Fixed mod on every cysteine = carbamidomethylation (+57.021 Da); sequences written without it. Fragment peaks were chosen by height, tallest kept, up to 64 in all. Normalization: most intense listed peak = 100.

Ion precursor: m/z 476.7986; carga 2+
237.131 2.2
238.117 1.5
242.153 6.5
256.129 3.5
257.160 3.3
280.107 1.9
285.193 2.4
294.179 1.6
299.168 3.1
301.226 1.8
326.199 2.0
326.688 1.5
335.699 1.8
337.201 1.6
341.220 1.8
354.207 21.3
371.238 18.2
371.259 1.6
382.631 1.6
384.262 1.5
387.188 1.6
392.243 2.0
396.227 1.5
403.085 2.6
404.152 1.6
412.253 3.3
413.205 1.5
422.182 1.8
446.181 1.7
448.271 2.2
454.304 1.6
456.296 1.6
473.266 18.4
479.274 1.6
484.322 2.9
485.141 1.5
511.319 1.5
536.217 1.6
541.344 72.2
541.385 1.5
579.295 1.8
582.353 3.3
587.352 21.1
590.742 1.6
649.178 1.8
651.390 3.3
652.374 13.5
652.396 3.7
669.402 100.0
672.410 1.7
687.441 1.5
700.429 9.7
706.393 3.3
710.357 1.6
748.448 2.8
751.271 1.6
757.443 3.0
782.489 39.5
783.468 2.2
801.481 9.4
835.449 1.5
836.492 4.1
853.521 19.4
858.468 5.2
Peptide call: VAIQGLPVR (99%)
Mods: none | Elemental formula: C43H77N13O11 | Monoisotopic mass: 951.5866 Da | Precursor error: -4.1 ppm | Source protein: 1-deoxy-D-xylulose-5-phosphate synthase (dxs, B8GXC4) | Measured neutral mass: 951.583 Da | Peptide ends: one end was not made by the enzyme
Fragment annotation:
669.402  y6
541.344  y5
782.489  y7
354.207  y3-NH3
853.521  y8
371.238  y3
652.374  y6-NH3
836.492  y8-NH3
257.160  y2-NH3
582.353  b6
412.253  b4
299.168  int IQG
484.322  y4
326.688  y6-NH3²⁺
384.262  a4

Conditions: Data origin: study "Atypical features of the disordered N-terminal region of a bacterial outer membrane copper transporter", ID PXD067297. The sample was sourced from Caulobacter vibrioides NA1000. Recorded for this sample: strain: NA1000; medium: PYE. Proteolytic enzyme: trypsin. Data acquired on timsTOF Pro.